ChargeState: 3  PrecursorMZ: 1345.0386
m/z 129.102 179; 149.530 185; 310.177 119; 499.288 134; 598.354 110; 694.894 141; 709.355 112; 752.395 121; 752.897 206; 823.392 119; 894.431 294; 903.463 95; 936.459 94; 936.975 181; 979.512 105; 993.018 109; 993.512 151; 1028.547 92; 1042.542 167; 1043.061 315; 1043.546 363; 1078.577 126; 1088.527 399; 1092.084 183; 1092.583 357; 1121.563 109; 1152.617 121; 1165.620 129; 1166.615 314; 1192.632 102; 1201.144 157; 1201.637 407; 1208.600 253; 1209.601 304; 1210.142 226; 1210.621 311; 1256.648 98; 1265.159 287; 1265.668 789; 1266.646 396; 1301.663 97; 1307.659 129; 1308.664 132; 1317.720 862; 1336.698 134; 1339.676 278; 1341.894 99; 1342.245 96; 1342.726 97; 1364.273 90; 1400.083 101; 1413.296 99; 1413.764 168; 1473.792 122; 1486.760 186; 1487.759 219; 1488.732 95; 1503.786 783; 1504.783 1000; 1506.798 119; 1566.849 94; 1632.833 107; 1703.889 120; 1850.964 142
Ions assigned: 310.177: y2 +YK, 709.355: y6, 823.392: y7 +N, 894.431: y8 +A, 1121.563: y10 +NI, 1208.600: y11 +S, 1307.659: y12 +V, 1503.786: y14 +PV, 752.395: y14++, 1632.833: y15 +Q[+0.9840], 1703.889: y16 +A, 1850.964: y17 +F, 1210.142: y23++, 1088.527: b11, 1486.760: b15, 936.459: b19++, 993.018: b20++ +I, 1042.542: b21++ +V, 1092.084: b22++ +V, 1165.620: b23++ +F, 1201.144: b24++ +A, 1265.668: b25++ +Q[+0.9840], 129.102: y1-H2O, 1201.637: y23-NH3++, 1265.159: y24-H2O++, 1192.632: b24-NH3++, 1256.648: b25-H2O++, 1504.783: b30-H2O++, 598.354: internal PSTLKA, 752.897: y14++ iso1, 993.512: b20++ iso1, 1092.583: b22++ iso1, 1209.601: y11 iso1, 1308.664: y12 iso1, 1487.759: b15 iso1
Potential peptides:
1) LNSDGSTVKGEPSTLKAGEIVVFAQ[+0.9840]PVVSNIANGNEVYK [75%]
2) LNSDGSTVKGEPSTLKAGEIVVFAQPVVSNIANGNEVYK at M+1 [15%]
Either deamidation, or the instrument picked a heavier isotope.
Organism: Akkermansia muciniphila

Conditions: This one is from Akkermansia muciniphila ATCC BAA-835. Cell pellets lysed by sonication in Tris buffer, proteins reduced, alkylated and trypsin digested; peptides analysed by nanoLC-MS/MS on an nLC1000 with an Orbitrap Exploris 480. The sample: strain: MucT (ATCC BAA-835); material: cells; medium: basal medium; treatment: vehicle control; time: 12 h. Digest: trypsin. Fragmentation was carried out by HCD, with Orbitrap Exploris 480 as the instrument.